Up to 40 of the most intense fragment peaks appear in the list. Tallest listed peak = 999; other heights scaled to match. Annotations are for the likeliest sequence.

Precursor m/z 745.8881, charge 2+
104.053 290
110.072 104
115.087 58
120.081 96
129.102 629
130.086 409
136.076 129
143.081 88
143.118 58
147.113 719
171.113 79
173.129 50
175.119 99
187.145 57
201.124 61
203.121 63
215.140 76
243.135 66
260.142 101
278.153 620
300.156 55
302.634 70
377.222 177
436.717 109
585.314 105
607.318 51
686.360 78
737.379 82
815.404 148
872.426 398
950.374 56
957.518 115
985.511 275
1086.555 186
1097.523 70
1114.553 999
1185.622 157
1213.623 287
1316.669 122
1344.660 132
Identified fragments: y1 +K 147.113; y2 +M 278.153; y3 +V 377.222; b4 585.314; b5 +T 686.360; b6 +E 815.404; b7 +G 872.426; b7++ 436.717; b8 +L 985.511; b9 +E 1114.553; b10 +V 1213.623; b10++ 607.318; b11 +M 1344.660; y1-H2O 129.102; y1-NH3 130.086; y2-H2O 260.142; b9-NH3 1097.523; a8 957.518; a9 1086.555; a10 1185.622; a11 1316.669; prec-NH3++ 737.379; int GL-CO 143.118; int GL 171.113; int IT-CO 187.145; int IT 215.140; int LE 243.135; int EGL 300.156; immonium M 104.053
Suggested sequence: REWITEGLEVMK
Est. probability: 99%
Next best: none
PTMs: none | Elemental formula: C66H107N17O20S | Error: +1.2 ppm | Backbone bonds with an ion: 8 of 11 | Species: Echinococcus multilocularis | Residues whose order the peaks leave open: R1-I4

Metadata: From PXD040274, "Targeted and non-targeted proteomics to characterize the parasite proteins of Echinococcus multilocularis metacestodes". The sample derives from Echinococcus multilocularis. The sample: material: metacestode vesicle tissue; method: nanoLC C18, Q Exactive, data-dependent label-free. Proteins were digested with trypsin. Tandem mass spectra were obtained by HCD.